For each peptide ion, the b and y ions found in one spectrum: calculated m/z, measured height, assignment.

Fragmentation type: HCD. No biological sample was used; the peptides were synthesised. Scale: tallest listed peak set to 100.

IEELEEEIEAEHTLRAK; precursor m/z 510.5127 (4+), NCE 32
147.113 4 y(1)
218.150 3 y(2)
243.134 57 b(2)
294.695 1 y(5)^2
363.224 19 y(6)^2
372.177 67 b(3)
374.251 7 y(3)
389.888 4 y(10)^3
427.746 8 y(7)^2
463.264 46 y(8)^2
485.261 20 b(4)
487.335 10 y(4)
527.786 100 y(9)^2
584.328 74 y(10)^2
588.383 26 y(5)
614.303 14 b(5)
648.849 31 y(11)^2
713.370 21 y(12)^2
725.442 20 y(6)
743.346 8 b(6)
777.892 8 y(13)^2
834.434 2 y(14)^2
872.388 6 b(7)
925.521 9 y(8)
1054.564 6 y(9)
1167.648 1 y(10)

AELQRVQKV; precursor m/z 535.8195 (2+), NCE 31
118.086 4 y(1)
201.087 82 b(2)
246.181 52 y(2)
299.669 2 b(5)^2
314.171 9 b(3)
374.240 5 y(3)
413.233 3 b(7)^2
435.780 44 y(7)^2
442.230 3 b(4)
473.308 4 y(4)
477.280 6 b(8)^2
500.301 21 y(8)^2
598.331 29 b(5)
629.409 19 y(5)
697.399 41 b(6)
757.468 50 y(6)
825.458 100 b(7)
870.552 75 y(7)
953.553 9 b(8)
999.595 4 y(8)

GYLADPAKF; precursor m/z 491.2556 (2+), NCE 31
166.086 14 y(1)
221.092 61 b(2)
289.153 5 y(5)^2
294.181 42 y(2)
334.176 21 b(3)
365.218 7 y(3)
462.271 100 y(4)
577.298 27 y(5)
648.335 41 y(6)
761.419 55 y(7)

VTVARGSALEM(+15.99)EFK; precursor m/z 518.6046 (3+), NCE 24
147.113 2 y(1)
201.123 15 b(2)
294.181 3 y(2)
350.155 1 y(5)^2
406.697 2 y(6)^2
423.224 1 y(3)
428.256 1 b(9)^2
570.259 2 y(4)
592.292 1 y(10)^2
627.811 17 y(11)^2
630.816 1 b(12)^2
671.383 1 b(7)
677.345 100 y(12)^2
699.302 5 y(5)
727.869 71 y(13)^2
742.421 4 b(8)
812.386 2 y(6)
855.505 1 b(9)
1027.476 1 y(9)

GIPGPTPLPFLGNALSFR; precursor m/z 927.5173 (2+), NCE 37
171.113 12 b(2)
175.119 16 y(1)
268.166 7 b(3)
322.187 6 y(2)
325.187 7 b(4)
422.240 5 b(5)
561.309 14 y(10)^2
593.341 7 y(5)
764.405 23 y(7)
765.427 6 y(14)^2
842.464 6 y(16)^2
877.489 10 y(8)
1121.610 100 y(10)
1234.694 14 y(11)
1331.747 93 y(12)
1332.731 46 b(14)
1432.795 6 y(13)
1529.848 15 y(14)
1586.869 13 y(15)

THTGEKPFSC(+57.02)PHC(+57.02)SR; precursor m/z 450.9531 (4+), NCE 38
175.119 10 y(1)
239.114 83 b(2)
262.151 11 y(2)
280.124 19 y(4)^2
328.650 29 y(5)^2
340.162 9 b(3)
376.190 1 b(7)^2
383.164 10 y(9)^3
397.183 6 b(4)
408.666 10 y(6)^2
422.182 45 y(3)
425.862 1 y(10)^3
452.182 15 y(7)^2
487.884 1 y(12)^3
521.566 2 y(13)^3
525.716 19 y(8)^2
526.226 14 b(5)
559.241 26 y(4)
574.242 20 y(9)^2
638.290 4 y(10)^2
654.321 1 b(6)
656.293 100 y(5)
816.324 16 y(6)
903.356 36 y(7)
1050.424 15 y(8)
1147.477 4 y(9)

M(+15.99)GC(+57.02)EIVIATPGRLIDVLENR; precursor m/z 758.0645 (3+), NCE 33
175.119 7 y(1)
205.064 13 b(2)
289.162 16 y(2)
365.095 26 b(3)
494.137 21 b(4)
531.289 1 y(4)
607.221 9 b(5)
630.357 33 y(5)
641.367 20 y(11)^2
691.891 17 y(12)^2
706.290 3 b(6)
727.410 48 y(13)^2
745.384 3 y(6)
783.952 77 y(14)^2
833.486 100 y(15)^2
858.468 1 y(7)
890.028 41 y(16)^2
954.549 36 y(17)^2
971.552 3 y(8)
1034.565 14 y(18)^2
1063.075 13 y(19)^2

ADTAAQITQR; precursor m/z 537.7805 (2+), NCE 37
175.119 60 y(1)
187.071 19 b(2)
288.119 24 b(3)
303.178 8 y(2)
359.156 10 b(4)
404.225 32 y(3)
517.309 39 y(4)
645.368 65 y(5)
716.405 100 y(6)
772.384 6 b(8)
787.442 37 y(7)
888.490 17 y(8)
1003.517 4 y(9)

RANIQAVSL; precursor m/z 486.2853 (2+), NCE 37
132.102 34 y(1)
219.134 60 y(2)
228.140 3 b(4)^2
228.146 3 b(2)
292.169 11 b(5)^2
318.202 1 y(3)
327.688 5 b(6)^2
342.188 26 b(3)
420.738 1 b(8)^2
455.272 30 b(4)
583.331 59 b(5)
654.368 100 b(6)
753.437 21 b(7)
840.469 5 b(8)

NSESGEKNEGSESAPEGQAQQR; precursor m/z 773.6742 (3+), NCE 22
175.119 2 y(1)
202.082 6 b(2)
303.178 3 y(2)
315.670 1 y(5)^2
331.125 3 b(3)
344.180 1 y(6)^2
418.157 2 b(4)
431.236 4 y(3)
457.228 100 y(8)^2
475.178 1 b(5)
488.204 1 b(9)^2
492.746 10 y(9)^2
502.273 5 y(4)
516.715 1 b(10)^2
536.263 4 y(10)^2
560.231 2 b(11)^2
600.784 1 y(11)^2
604.221 2 b(6)
624.752 10 b(12)^2
644.300 1 y(12)^2
668.268 16 b(13)^2
687.353 8 y(6)
703.787 20 b(14)^2
732.316 1 b(7)
737.332 1 y(14)^2
752.313 1 b(15)^2
794.353 1 y(15)^2
816.396 4 y(7)
816.835 3 b(16)^2
845.345 1 b(17)^2
846.359 1 b(8)
858.401 1 y(16)^2
909.375 1 b(18)^2
913.449 78 y(8)
922.922 1 y(17)^2
944.893 2 b(19)^2
951.433 2 y(18)^2
975.401 1 b(9)
984.486 3 y(9)
994.949 3 y(19)^2
1008.922 1 b(20)^2
1032.423 1 b(10)
1059.470 2 y(20)^2
1071.518 3 y(10)
1072.952 1 b(21)^2
1119.455 1 b(11)
1200.560 1 y(11)
1248.497 2 b(12)
1335.530 2 b(13)
1406.567 14 b(14)

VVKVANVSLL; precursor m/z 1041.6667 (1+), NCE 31
199.144 15 b(2)
327.239 31 b(3)
332.218 8 y(3)
426.307 80 b(4)
497.345 53 b(5)
611.388 67 b(6)
710.456 100 b(7)
797.488 28 b(8)
843.530 33 y(8)
910.572 45 b(9)

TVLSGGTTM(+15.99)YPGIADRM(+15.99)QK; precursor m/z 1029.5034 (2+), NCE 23
201.123 25 b(2)
275.171 4 y(2)
314.207 14 b(3)
401.239 6 b(4)
578.308 57 y(4)
616.330 8 b(7)
693.335 14 y(5)
764.372 29 y(6)
772.366 9 y(13)^2
800.877 15 y(14)^2
829.387 43 y(15)^2
864.413 18 b(9)
872.903 73 y(16)^2
929.445 100 y(17)^2
934.477 6 y(8)
956.451 14 b(18)^2
978.979 6 y(18)^2
1027.476 36 b(10)
1031.530 97 y(9)
1194.594 25 y(10)
1294.635 11 b(13)
1341.629 8 y(11)
1365.672 8 b(14)
1442.677 10 y(12)
1480.699 11 b(15)

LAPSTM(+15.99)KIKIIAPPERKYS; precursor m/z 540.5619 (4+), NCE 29
106.050 12 y(1)
185.128 27 b(2)
269.113 2 y(2)
277.158 3 y(4)^2
390.206 2 y(6)^2
397.208 2 y(3)
434.591 1 y(11)^3
438.732 37 y(7)^2
474.251 9 y(8)^2
493.789 4 b(9)^2
530.793 5 y(9)^2
550.331 31 b(10)^2
587.335 9 y(10)^2
597.678 5 y(15)^3
626.689 21 y(16)^3
651.382 5 y(11)^2
659.040 100 y(17)^3
682.352 3 y(5)
682.719 8 y(18)^3
707.924 4 y(12)^2
779.405 10 y(6)
876.457 22 y(7)
896.013 2 y(15)^2
947.495 8 y(8)
1060.579 3 y(9)
1099.654 4 b(10)

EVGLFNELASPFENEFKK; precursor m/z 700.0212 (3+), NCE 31
147.113 20 y(1)
229.118 27 b(2)
275.208 9 y(2)
286.140 19 b(3)
422.276 14 y(3)
519.766 51 y(8)^2
563.282 36 y(9)^2
598.801 17 y(10)^2
655.343 25 y(11)^2
665.362 14 y(5)
719.864 26 y(12)^2
776.886 59 y(13)^2
789.378 8 b(7)
794.404 9 y(6)
850.420 87 y(14)^2
906.962 10 y(15)^2
935.473 73 y(16)^2
941.473 12 y(7)
1038.526 100 y(8)
1125.557 67 y(9)
1196.595 61 y(10)
1309.679 18 y(11)
1552.764 8 y(13)